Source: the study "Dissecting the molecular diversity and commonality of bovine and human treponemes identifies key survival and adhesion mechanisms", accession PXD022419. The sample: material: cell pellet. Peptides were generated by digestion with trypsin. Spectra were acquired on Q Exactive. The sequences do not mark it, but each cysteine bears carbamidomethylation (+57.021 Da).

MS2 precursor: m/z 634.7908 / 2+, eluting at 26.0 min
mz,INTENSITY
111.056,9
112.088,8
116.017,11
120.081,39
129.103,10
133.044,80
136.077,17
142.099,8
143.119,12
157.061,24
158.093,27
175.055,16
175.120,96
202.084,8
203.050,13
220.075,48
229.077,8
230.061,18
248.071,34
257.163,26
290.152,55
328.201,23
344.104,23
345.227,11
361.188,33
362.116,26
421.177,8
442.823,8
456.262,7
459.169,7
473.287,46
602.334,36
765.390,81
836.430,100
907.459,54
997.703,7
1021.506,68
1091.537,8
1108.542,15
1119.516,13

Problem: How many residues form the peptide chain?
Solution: It contains 11 residues.

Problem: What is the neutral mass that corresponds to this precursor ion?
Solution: A neutral mass of 1267.567 Da follows from (m/z − 1.00728) × 2.

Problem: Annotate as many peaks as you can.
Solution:
175.120 → y1
345.227 → y3
473.287 → y4
602.334 → y5
765.390 → y6
836.430 → y7
907.459 → y8
1021.506 → y9
1108.542 → y10
248.071 → b2
362.116 → b3
158.093 → y1-NH3
257.163 → y2-NH3
328.201 → y3-NH3
456.262 → y4-NH3
230.061 → b2-H2O
344.104 → b3-H2O
133.044 → a1
220.075 → a2
202.084 → internal-SN
421.177 → internal-YEQ
112.088 → R-NH3 immonium
136.077 → Y immonium

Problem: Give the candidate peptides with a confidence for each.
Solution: {"CSNAAYEQAVR": 0.99}